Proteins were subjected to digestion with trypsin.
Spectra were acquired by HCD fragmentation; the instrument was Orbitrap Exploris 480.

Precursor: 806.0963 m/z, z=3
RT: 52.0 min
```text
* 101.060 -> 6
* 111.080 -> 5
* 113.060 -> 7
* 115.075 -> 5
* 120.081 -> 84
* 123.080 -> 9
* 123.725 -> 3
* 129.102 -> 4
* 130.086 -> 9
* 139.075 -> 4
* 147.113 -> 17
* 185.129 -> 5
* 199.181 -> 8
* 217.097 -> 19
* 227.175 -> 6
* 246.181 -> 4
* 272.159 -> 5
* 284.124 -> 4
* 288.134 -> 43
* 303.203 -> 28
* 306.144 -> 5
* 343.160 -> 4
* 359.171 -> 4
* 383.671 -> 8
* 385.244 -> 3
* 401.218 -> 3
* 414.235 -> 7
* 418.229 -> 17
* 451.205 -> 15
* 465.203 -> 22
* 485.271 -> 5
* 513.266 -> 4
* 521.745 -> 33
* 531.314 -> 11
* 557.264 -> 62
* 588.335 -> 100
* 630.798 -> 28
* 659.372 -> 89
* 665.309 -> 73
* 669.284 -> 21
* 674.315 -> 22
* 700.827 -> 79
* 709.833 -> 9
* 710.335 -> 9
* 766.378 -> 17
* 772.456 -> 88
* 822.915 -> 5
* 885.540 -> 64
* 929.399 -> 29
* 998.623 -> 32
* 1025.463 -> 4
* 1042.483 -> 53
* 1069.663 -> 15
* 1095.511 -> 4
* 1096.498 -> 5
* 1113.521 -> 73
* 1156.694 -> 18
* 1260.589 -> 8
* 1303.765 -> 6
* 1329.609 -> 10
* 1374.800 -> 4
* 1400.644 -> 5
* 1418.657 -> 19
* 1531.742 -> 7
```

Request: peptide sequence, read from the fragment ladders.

Charge 3+ and m/z 806.0963 put the neutral mass of the precursor at 2415.267 Da.

Start at 19.018 (water plus a proton) and follow the y series from the C-terminus:
y1 147.113: +128.095 = K
y2 246.181: +99.068 = V
y3 303.203: +57.022 = G
y4 418.229: +115.026 = D
y5 531.314: +113.085 = L/I
y6 588.335: +57.021 = G
y7 659.372: +71.037 = A
y8 772.456: +113.084 = L/I
y9 885.540: +113.084 = L/I
y10 998.623: +113.083 = L/I
y11 1069.663: +71.040 = A
y12 1156.694: +87.031 = S
y13 1303.765: +147.071 = F
y14 1374.800: +71.035 = A
Final y -> MH+: 1041.47 = a gap, not read here

We read the b series from the N-terminus, starting from a proton (1.007):
b? 284.124: +283.117 = tentatively P + W, order unknown
b? 669.284: +385.160 = a gap, not read here
b? 929.399: +260.115 = tentatively L/I + M(+15.99), or P + Y, order unknown
b? 1042.483: +113.084 = L/I
b? 1113.521: +71.038 = A
b? 1260.589: +147.068 = F
b? 1418.657: +158.068 = tentatively A + S, or G + T, order unknown
b? 1531.742: +113.085 = L/I

Partial sequence: <283.117><385.160><260.115>LAFSALLLAGLDGVK. I and L are not distinguished.

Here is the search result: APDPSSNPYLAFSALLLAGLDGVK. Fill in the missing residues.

- APD: calculated 283.117, observed 283.117
- PSSN: calculated 385.160, observed 385.160
- PY: calculated 260.116, observed 260.115
The whole peptide comes to 2415.269 Da, against 2415.267 measured.

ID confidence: 0.85
Alternative assignments: PADPSSNPYLAFSALLLAGLDGVK (0.10)
Identified fragments (best match): Imm-F 120.08, y(1)-H2O 129.10, y(1)-NH3 130.09, y(1) 147.11, internal LA 185.13, internal LL-CO 199.18, internal LL 227.18, y(2) 246.18, internal SAL 272.16, b(3) 284.12, internal AFS-H2O 288.13, y(3) 303.20, internal AFS 306.14, internal GLDG 343.16, internal SALL 385.24, y(4) 418.23, y(5) 531.31, y(6) 588.34, y(7) 659.37, b(7) 669.28, y(8) 772.46, y(9) 885.54, b(9) 929.40, y(10) 998.62, b(10)-NH3 1025.46, b(10) 1042.48, y(11) 1069.66, b(11)-H2O 1095.51, b(11)-NH3 1096.50, b(11) 1113.52, y(12) 1156.69, b(12) 1260.59, y(13) 1303.77, b(13)-H2O 1329.61, y(14) 1374.80, b(14)-H2O 1400.64, b(14) 1418.66, b(15) 1531.74